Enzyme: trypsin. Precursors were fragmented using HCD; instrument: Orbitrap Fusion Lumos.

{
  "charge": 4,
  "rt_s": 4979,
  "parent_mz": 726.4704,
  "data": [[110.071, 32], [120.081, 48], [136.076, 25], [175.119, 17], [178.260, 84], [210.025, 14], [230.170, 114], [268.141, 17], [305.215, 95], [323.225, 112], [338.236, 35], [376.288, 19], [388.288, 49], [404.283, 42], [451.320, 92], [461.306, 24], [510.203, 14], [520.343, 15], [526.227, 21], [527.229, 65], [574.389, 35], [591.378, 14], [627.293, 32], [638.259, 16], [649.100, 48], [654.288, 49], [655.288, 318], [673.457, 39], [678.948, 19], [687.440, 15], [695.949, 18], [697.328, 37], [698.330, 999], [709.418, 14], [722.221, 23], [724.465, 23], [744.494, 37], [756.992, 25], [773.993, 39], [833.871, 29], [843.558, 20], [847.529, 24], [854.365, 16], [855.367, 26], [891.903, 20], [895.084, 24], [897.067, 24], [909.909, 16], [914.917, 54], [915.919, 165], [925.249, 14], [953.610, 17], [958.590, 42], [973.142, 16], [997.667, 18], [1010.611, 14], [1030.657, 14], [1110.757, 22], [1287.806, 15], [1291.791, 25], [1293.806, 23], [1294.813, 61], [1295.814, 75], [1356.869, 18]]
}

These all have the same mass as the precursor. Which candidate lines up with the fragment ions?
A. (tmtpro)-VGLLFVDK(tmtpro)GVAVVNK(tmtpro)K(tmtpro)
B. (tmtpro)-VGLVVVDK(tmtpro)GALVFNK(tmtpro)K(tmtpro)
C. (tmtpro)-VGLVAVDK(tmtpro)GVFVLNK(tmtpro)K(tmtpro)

Choice C ((tmtpro)-VGLVAVDK(tmtpro)GVFVLNK(tmtpro)K(tmtpro)). Per candidate, the matched b and y ions number 8 for A, 12 for B and 23 for C.

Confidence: 99%
What each peak is: 120.081 = imm F, 305.215 = intact tag, 376.288 = a1, 404.283 = b1, 451.320 = y1, 461.306 = b2, 574.389 = b3, 649.100 = y9^3+, 673.457 = b4, 678.948 = y6^2+, 687.440 = y10^3+, 695.949 = b8^2+, 722.221 = precursor-NH3^4+, 724.465 = b9^2+, 744.494 = b5, 756.992 = y8^2+, 773.993 = b10^2+, 833.871 = y15^3+, 843.558 = b6, 847.529 = b11^2+, 897.067 = b12^2+, 953.610 = b13^2+, 958.590 = b7, 973.142 = y9^2+, 997.667 = y3, 1030.657 = y10^2+, 1110.757 = y4